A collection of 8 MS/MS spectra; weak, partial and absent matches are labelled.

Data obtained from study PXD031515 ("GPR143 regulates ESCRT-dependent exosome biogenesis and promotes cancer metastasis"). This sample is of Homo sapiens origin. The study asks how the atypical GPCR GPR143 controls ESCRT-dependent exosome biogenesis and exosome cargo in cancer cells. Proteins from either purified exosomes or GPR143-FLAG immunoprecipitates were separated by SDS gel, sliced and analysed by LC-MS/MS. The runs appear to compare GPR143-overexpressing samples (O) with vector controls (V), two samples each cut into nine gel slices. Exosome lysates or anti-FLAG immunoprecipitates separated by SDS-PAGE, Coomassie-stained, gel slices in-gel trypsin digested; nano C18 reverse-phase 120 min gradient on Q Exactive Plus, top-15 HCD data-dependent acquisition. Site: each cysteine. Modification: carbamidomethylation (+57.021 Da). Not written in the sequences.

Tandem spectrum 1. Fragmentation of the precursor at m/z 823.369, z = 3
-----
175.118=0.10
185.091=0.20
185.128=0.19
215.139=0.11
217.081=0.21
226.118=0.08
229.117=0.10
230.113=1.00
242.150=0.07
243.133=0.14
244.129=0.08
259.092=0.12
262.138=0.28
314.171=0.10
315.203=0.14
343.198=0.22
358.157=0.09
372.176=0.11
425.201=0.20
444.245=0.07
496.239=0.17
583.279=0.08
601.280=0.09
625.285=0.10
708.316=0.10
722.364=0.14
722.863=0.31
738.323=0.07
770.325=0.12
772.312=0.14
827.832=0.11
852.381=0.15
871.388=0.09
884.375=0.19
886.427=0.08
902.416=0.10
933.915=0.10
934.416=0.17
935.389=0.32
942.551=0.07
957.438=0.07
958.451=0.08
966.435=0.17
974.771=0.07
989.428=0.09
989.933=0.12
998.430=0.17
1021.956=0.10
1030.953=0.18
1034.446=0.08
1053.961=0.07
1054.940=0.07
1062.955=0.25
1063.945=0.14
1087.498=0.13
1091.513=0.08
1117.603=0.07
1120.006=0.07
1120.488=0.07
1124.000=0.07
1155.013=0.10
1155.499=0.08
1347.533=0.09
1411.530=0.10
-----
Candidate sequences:
* SAALEEVLDKDDM(ox)VYM(ox)EAYDK isolated at M+1 (99%)
Chemical formula: C105H163N23O41S2 | Theoretical neutral mass: 2466.0818 Da | Share of listed intensity explained: 73% | Species: Homo sapiens
Annotation:
-----
175.118=0.10 "?"
185.091=0.20 "?"
185.128=0.19 "int. AL"
215.139=0.11 "int. LE-CO"
217.081=0.21 "?"
226.118=0.08 "?"
229.117=0.10 "int. EV"
230.113=1.00 "b3+"
242.150=0.07 "?"
243.133=0.14 "int. LE"
244.129=0.08 "y2-H2O+"
259.092=0.12 "int. EE"
262.138=0.28 "y2+"
314.171=0.10 "int. ALE"
315.203=0.14 "a4+"
343.198=0.22 "b4+"
358.157=0.09 "int. EEV"
372.176=0.11 "int. LEE"
425.201=0.20 "y3+"
444.245=0.07 "?"
496.239=0.17 "y4+"
583.279=0.08 "b6-H2O+"
601.280=0.09 "b6+"
625.285=0.10 "y5+"
708.316=0.10 "b13-H2O++"
722.364=0.14 "?"
722.863=0.31 "?"
738.323=0.07 "y12-CH4SO++"
770.325=0.12 "y12++"
772.312=0.14 "y6+"
827.832=0.11 "y13++"
852.381=0.15 "y14-CH4SO++"
871.388=0.09 "y7-CH4SO+"
884.375=0.19 "y14++"
886.427=0.08 "?"
902.416=0.10 "?"
933.915=0.10 "y15++"
934.416=0.17 "y15++ isotope"
935.389=0.32 "y7+"
942.551=0.07 "?"
957.438=0.07 "?"
958.451=0.08 "?"
966.435=0.17 "y16-CH4SO++"
974.771=0.07 "?"
989.428=0.09 "y16-H2O++"
989.933=0.12 "y16-NH3++"
998.430=0.17 "y16++"
1021.956=0.10 "b18++"
1030.953=0.18 "y17-CH4SO++"
1034.446=0.08 "y8+"
1053.961=0.07 "y17-H2O++"
1054.940=0.07 "?"
1062.955=0.25 "y17++"
1063.945=0.14 "?"
1087.498=0.13 "?"
1091.513=0.08 "?"
1117.603=0.07 "?"
1120.006=0.07 "?"
1120.488=0.07 "?"
1124.000=0.07 "?"
1155.013=0.10 "y19++"
1155.499=0.08 "y19++ isotope"
1347.533=0.09 "y11-CH4SO+"
1411.530=0.10 "y11+"
-----

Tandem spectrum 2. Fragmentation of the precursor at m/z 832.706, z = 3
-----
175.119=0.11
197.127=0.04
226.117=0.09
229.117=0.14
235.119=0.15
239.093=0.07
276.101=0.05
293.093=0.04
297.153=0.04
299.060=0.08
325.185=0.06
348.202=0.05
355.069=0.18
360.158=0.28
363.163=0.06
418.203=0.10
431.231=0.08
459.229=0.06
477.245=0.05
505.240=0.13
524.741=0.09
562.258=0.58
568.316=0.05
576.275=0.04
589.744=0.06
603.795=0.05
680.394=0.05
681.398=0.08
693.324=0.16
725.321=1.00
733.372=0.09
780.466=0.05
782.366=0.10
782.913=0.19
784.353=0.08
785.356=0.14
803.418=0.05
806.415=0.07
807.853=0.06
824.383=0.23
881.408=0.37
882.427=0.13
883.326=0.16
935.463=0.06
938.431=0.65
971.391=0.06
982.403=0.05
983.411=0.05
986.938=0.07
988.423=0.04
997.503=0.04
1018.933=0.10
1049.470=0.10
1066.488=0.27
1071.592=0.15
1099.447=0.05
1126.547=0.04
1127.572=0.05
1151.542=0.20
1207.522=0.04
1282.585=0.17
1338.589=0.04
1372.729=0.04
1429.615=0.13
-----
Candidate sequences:
* LDMVPHLETDMM(ox)QGGVYGSGGER isolated at M+1 (90%)
* LDMVPHLETDM(ox)MQGGVYGSGGER isolated at M+1 (5%)
The doubt is over which residue is modified.
Chemical formula: C103H163N29O37S3 | Theoretical neutral mass: 2494.0927 Da | Share of listed intensity explained: 71% | Species: Homo sapiens
Annotation under the best match:
-----
175.119=0.11 "y1+"
197.127=0.04 "int. VP"
226.117=0.09 "?"
229.117=0.14 "b2+"
235.119=0.15 "int. PH"
239.093=0.07 "?"
276.101=0.05 "int. M(ox)Q"
293.093=0.04 "?"
297.153=0.04 "?"
299.060=0.08 "?"
325.185=0.06 "?"
348.202=0.05 "int. PHL"
355.069=0.18 "?"
360.158=0.28 "b3+"
363.163=0.06 "y7++"
418.203=0.10 "y4+"
431.231=0.08 "a4+"
459.229=0.06 "b4+"
477.245=0.05 "int. PHLE"
505.240=0.13 "y5+"
524.741=0.09 "y11-H2O++"
562.258=0.58 "y6+"
568.316=0.05 "?"
576.275=0.04 "b10++"
589.744=0.06 "?"
603.795=0.05 "?"
680.394=0.05 "?"
681.398=0.08 "?"
693.324=0.16 "b6+"
725.321=1.00 "y7+"
733.372=0.09 "?"
780.466=0.05 "?"
782.366=0.10 "?"
782.913=0.19 "?"
784.353=0.08 "?"
785.356=0.14 "?"
803.418=0.05 "?"
806.415=0.07 "b7+"
807.853=0.06 "b14++"
824.383=0.23 "y8+"
881.408=0.37 "y9+"
882.427=0.13 "y9+ isotope"
883.326=0.16 "?"
935.463=0.06 "b8+"
938.431=0.65 "y10+"
971.391=0.06 "?"
982.403=0.05 "?"
983.411=0.05 "?"
986.938=0.07 "b18-H2O++"
988.423=0.04 "?"
997.503=0.04 "?"
1018.933=0.10 "y19++"
1049.470=0.10 "y11-NH3+"
1066.488=0.27 "y11+"
1071.592=0.15 "?"
1099.447=0.05 "?"
1126.547=0.04 "?"
1127.572=0.05 "?"
1151.542=0.20 "b10+"
1207.522=0.04 "?"
1282.585=0.17 "b11+"
1338.589=0.04 "?"
1372.729=0.04 "?"
1429.615=0.13 "b12+"
-----

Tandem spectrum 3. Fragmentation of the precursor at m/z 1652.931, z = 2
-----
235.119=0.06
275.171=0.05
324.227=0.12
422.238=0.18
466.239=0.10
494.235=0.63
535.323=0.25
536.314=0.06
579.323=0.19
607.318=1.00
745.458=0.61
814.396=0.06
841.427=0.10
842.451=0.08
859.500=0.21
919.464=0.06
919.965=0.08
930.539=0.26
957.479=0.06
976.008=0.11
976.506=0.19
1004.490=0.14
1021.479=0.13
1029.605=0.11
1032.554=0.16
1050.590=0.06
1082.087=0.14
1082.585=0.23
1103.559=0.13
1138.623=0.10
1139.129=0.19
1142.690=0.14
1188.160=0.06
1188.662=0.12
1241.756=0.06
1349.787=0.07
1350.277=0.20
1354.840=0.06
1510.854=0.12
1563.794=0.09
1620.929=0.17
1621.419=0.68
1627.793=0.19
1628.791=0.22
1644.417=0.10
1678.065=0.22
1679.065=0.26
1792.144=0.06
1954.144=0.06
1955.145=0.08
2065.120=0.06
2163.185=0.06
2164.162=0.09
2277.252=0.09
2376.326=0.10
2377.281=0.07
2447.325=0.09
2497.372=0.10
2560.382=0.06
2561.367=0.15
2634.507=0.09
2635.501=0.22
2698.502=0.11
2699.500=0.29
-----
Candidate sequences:
* GLDHAIPHYVTM(ox)YLPLLLVLVANPILFQK (99%)
Chemical formula: C159H250N36O38S | Theoretical neutral mass: 3303.8457 Da | Share of listed intensity explained: 74% | Species: Homo sapiens
Annotation:
-----
235.119=0.06 "int. PH"
275.171=0.05 "y2+"
324.227=0.12 "int. LPL"
422.238=0.18 "y3+"
466.239=0.10 "a5+"
494.235=0.63 "b5+"
535.323=0.25 "y4+"
536.314=0.06 "?"
579.323=0.19 "a6+"
607.318=1.00 "b6+"
745.458=0.61 "y6+"
814.396=0.06 "b14++"
841.427=0.10 "b8+"
842.451=0.08 "?"
859.500=0.21 "y7+"
919.464=0.06 "b16++"
919.965=0.08 "b16++ isotope"
930.539=0.26 "y8+"
957.479=0.06 "?"
976.008=0.11 "b17++"
976.506=0.19 "a9+"
1004.490=0.14 "b9+"
1021.479=0.13 "?"
1029.605=0.11 "y9+"
1032.554=0.16 "b18++"
1050.590=0.06 "?"
1082.087=0.14 "b19++"
1082.585=0.23 "b19++ isotope"
1103.559=0.13 "b10+"
1138.623=0.10 "b20++"
1139.129=0.19 "b20++ isotope"
1142.690=0.14 "y10+"
1188.160=0.06 "b21++"
1188.662=0.12 "b21++ isotope"
1241.756=0.06 "y11+"
1349.787=0.07 "?"
1350.277=0.20 "?"
1354.840=0.06 "y12+"
1510.854=0.12 "?"
1563.794=0.09 "b14-CH4SO+"
1620.929=0.17 "precursor-CH4SO++"
1621.419=0.68 "?"
1627.793=0.19 "b14+"
1628.791=0.22 "b14+ isotope"
1644.417=0.10 "precursor-NH3++"
1678.065=0.22 "y15+"
1679.065=0.26 "y15+ isotope"
1792.144=0.06 "?"
1954.144=0.06 "?"
1955.145=0.08 "?"
2065.120=0.06 "?"
2163.185=0.06 "?"
2164.162=0.09 "?"
2277.252=0.09 "?"
2376.326=0.10 "?"
2377.281=0.07 "?"
2447.325=0.09 "?"
2497.372=0.10 "?"
2560.382=0.06 "b23+"
2561.367=0.15 "b23+ isotope"
2634.507=0.09 "y23-CH4SO+"
2635.501=0.22 "y23-CH4SO+ isotope"
2698.502=0.11 "?"
2699.500=0.29 "?"
-----

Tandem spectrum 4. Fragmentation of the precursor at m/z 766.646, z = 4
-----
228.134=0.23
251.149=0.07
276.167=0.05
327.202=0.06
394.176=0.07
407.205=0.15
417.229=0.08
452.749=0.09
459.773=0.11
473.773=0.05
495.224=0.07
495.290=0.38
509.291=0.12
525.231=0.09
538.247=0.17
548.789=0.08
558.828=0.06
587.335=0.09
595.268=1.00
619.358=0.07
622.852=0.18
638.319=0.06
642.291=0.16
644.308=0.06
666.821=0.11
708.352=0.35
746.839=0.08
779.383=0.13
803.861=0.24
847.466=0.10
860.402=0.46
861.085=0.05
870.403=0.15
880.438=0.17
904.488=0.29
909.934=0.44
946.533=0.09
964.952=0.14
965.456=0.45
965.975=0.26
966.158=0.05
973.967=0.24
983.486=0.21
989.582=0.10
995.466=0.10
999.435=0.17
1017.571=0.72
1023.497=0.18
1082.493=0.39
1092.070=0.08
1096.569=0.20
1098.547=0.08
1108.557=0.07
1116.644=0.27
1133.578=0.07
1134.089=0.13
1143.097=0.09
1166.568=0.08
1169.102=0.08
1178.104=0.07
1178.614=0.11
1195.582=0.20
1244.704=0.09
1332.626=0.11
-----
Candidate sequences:
* APVTLHLDGIVQVLNCHLSDTAIGMMTR isolated at M+1 (99%)
Chemical formula: C131H220N38O40S3 | Theoretical neutral mass: 3061.5511 Da | Share of listed intensity explained: 76% | Species: Homo sapiens
Annotation:
-----
228.134=0.23 "int. VQ"
251.149=0.07 "int. LH"
276.167=0.05 "y2+"
327.202=0.06 "int. VQV"
394.176=0.07 "?"
407.205=0.15 "y3+"
417.229=0.08 "?"
452.749=0.09 "b9++"
459.773=0.11 "?"
473.773=0.05 "?"
495.224=0.07 "?"
495.290=0.38 "?"
509.291=0.12 "b10++"
525.231=0.09 "int. LNCH"
538.247=0.17 "y4+"
548.789=0.08 "?"
558.828=0.06 "b11++"
587.335=0.09 "?"
595.268=1.00 "y5+"
619.358=0.07 "b6+"
622.852=0.18 "b12++"
638.319=0.06 "?"
642.291=0.16 "?"
644.308=0.06 "?"
666.821=0.11 "y12++"
708.352=0.35 "y6+"
746.839=0.08 "y13++"
779.383=0.13 "y7+"
803.861=0.24 "y14++"
847.466=0.10 "b8+"
860.402=0.46 "y15++"
861.085=0.05 "y23+++"
870.403=0.15 "?"
880.438=0.17 "y8+"
904.488=0.29 "b9+"
909.934=0.44 "y16++"
946.533=0.09 "?"
964.952=0.14 "y17-H2O++"
965.456=0.45 "y17-NH3++"
965.975=0.26 "?"
966.158=0.05 "?"
973.967=0.24 "y17++"
983.486=0.21 "?"
989.582=0.10 "a10+"
995.466=0.10 "y9+"
999.435=0.17 "?"
1017.571=0.72 "b10+"
1023.497=0.18 "y18++"
1082.493=0.39 "y10+"
1092.070=0.08 "b20++"
1096.569=0.20 "?"
1098.547=0.08 "?"
1108.557=0.07 "y20++"
1116.644=0.27 "b11+"
1133.578=0.07 "b21-H2O++"
1134.089=0.13 "b21-NH3++"
1143.097=0.09 "?"
1166.568=0.08 "?"
1169.102=0.08 "b22-H2O++"
1178.104=0.07 "b22++"
1178.614=0.11 "b22++ isotope"
1195.582=0.20 "y11+"
1244.704=0.09 "b12+"
1332.626=0.11 "y12+"
-----

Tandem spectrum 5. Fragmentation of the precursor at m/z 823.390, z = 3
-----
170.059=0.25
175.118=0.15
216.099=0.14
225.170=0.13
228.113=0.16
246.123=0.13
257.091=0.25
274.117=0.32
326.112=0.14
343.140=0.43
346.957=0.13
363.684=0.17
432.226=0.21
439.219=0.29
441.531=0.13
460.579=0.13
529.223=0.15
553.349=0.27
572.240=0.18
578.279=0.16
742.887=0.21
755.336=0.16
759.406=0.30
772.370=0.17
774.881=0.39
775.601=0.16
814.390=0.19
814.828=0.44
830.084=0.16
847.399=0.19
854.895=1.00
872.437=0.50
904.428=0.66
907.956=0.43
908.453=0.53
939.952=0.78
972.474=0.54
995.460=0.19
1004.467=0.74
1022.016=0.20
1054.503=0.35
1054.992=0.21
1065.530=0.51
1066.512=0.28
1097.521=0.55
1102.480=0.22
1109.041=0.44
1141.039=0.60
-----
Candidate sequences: no peptide assigned

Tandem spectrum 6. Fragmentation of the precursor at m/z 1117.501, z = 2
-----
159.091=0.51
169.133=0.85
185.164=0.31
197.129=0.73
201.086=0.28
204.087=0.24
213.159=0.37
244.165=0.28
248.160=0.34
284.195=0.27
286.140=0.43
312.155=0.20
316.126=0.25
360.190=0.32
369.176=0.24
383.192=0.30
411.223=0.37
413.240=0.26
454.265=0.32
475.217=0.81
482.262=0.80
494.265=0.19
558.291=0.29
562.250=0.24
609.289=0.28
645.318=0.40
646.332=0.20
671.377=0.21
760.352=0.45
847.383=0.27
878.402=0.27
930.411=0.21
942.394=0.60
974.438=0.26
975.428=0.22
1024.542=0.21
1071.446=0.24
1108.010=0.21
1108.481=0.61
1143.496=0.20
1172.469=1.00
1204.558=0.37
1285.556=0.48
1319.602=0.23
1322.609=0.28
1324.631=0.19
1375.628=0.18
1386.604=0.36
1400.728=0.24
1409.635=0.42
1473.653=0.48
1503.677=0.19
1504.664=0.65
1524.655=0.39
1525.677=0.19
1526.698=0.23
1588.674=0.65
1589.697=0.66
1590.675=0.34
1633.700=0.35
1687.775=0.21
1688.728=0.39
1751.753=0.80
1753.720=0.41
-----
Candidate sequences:
* LGDPVYDSTITESMDDM(ox)LSK isolated at M+1 (99%)
Chemical formula: C93H149N21O38S2 | Theoretical neutral mass: 2231.9814 Da | Share of listed intensity explained: 60% | Species: Homo sapiens
Annotation:
-----
159.091=0.51 "?"
169.133=0.85 "?"
185.164=0.31 "?"
197.129=0.73 "?"
201.086=0.28 "?"
204.087=0.24 "?"
213.159=0.37 "?"
244.165=0.28 "?"
248.160=0.34 "?"
284.195=0.27 "?"
286.140=0.43 "b3+"
312.155=0.20 "int. DPV"
316.126=0.25 "?"
360.190=0.32 "int. PVY"
369.176=0.24 "int. GDPV"
383.192=0.30 "b4+"
411.223=0.37 "?"
413.240=0.26 "?"
454.265=0.32 "a5+"
475.217=0.81 "int. DPVY"
482.262=0.80 "b5+"
494.265=0.19 "y4+"
558.291=0.29 "?"
562.250=0.24 "int. PVYDS"
609.289=0.28 "y5+"
645.318=0.40 "b6+"
646.332=0.20 "b6+ isotope"
671.377=0.21 "?"
760.352=0.45 "b7+"
847.383=0.27 "b8+"
878.402=0.27 "y8-CH4SO+"
930.411=0.21 "b9-H2O+"
942.394=0.60 "y8+"
974.438=0.26 "y17++"
975.428=0.22 "?"
1024.542=0.21 "?"
1071.446=0.24 "y9+"
1108.010=0.21 "precursor-H2O++"
1108.481=0.61 "precursor-NH3++"
1143.496=0.20 "?"
1172.469=1.00 "y10+"
1204.558=0.37 "?"
1285.556=0.48 "y11+"
1319.602=0.23 "?"
1322.609=0.28 "y12-CH4SO+"
1324.631=0.19 "?"
1375.628=0.18 "?"
1386.604=0.36 "y12+"
1400.728=0.24 "?"
1409.635=0.42 "y13-CH4SO+"
1473.653=0.48 "y13+"
1503.677=0.19 "?"
1504.664=0.65 "?"
1524.655=0.39 "y14-CH4SO+"
1525.677=0.19 "y14-CH4SO+ isotope"
1526.698=0.23 "y14-CH4SO+ 2nd isotope"
1588.674=0.65 "y14+"
1589.697=0.66 "y14+ isotope"
1590.675=0.34 "y14+ 2nd isotope"
1633.700=0.35 "?"
1687.775=0.21 "?"
1688.728=0.39 "?"
1751.753=0.80 "y15+"
1753.720=0.41 "?"
-----

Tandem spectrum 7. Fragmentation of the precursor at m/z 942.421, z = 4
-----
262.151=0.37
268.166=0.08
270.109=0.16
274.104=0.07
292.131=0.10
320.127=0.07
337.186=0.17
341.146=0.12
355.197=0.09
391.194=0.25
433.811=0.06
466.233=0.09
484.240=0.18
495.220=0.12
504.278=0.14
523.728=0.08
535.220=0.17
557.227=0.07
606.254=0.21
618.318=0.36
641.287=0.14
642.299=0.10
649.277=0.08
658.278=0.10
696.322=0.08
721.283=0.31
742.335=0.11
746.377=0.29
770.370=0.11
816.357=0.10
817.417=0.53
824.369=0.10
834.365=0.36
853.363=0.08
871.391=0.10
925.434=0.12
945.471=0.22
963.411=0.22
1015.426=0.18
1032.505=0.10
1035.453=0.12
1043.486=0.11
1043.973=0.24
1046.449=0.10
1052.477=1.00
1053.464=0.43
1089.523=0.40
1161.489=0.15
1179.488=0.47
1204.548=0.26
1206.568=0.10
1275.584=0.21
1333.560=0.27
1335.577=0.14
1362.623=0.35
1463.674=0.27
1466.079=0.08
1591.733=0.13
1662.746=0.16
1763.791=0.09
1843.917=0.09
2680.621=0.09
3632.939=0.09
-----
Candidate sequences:
* M(ox)ATSQADIETDPGISEPDGATAQTSADGSQAQNLESR isolated at M+1 (99%)
Chemical formula: C149H241N45O67S | Theoretical neutral mass: 3764.6555 Da | Share of listed intensity explained: 74% | Species: Homo sapiens
Annotation:
-----
262.151=0.37 "y2+"
268.166=0.08 "int. PGI"
270.109=0.16 "int. DPG"
274.104=0.07 "int. SAD"
292.131=0.10 "a3+"
320.127=0.07 "b3+"
337.186=0.17 "?"
341.146=0.12 "int. PDGA"
355.197=0.09 "int. PGIS"
391.194=0.25 "y3+"
433.811=0.06 "?"
466.233=0.09 "?"
484.240=0.18 "int. PGISE"
495.220=0.12 "?"
504.278=0.14 "y4+"
523.728=0.08 "?"
535.220=0.17 "b5+"
557.227=0.07 "?"
606.254=0.21 "b6+"
618.318=0.36 "y5+"
641.287=0.14 "?"
642.299=0.10 "?"
649.277=0.08 "?"
658.278=0.10 "?"
696.322=0.08 "?"
721.283=0.31 "b7+"
742.335=0.11 "?"
746.377=0.29 "y6+"
770.370=0.11 "b8-CH4SO+"
816.357=0.10 "b8-H2O+"
817.417=0.53 "y7+"
824.369=0.10 "?"
834.365=0.36 "b8+"
853.363=0.08 "?"
871.391=0.10 "?"
925.434=0.12 "?"
945.471=0.22 "y8+"
963.411=0.22 "b9+"
1015.426=0.18 "?"
1032.505=0.10 "y9+"
1035.453=0.12 "?"
1043.486=0.11 "y21-H2O++"
1043.973=0.24 "y21-NH3++"
1046.449=0.10 "b10-H2O+"
1052.477=1.00 "y21++"
1053.464=0.43 "?"
1089.523=0.40 "y10+"
1161.489=0.15 "b11-H2O+"
1179.488=0.47 "b11+"
1204.548=0.26 "y11+"
1206.568=0.10 "?"
1275.584=0.21 "y12+"
1333.560=0.27 "b13+"
1335.577=0.14 "?"
1362.623=0.35 "y13+"
1463.674=0.27 "y14+"
1466.079=0.08 "?"
1591.733=0.13 "y15+"
1662.746=0.16 "?"
1763.791=0.09 "y17+"
1843.917=0.09 "?"
2680.621=0.09 "?"
3632.939=0.09 "?"
-----

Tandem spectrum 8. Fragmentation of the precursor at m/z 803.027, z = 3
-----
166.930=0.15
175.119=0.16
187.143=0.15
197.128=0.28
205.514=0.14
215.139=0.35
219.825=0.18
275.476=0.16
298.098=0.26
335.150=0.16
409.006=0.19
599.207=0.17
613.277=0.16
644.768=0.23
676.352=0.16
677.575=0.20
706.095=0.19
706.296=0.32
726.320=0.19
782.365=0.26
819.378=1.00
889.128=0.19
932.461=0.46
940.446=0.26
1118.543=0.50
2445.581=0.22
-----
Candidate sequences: not identified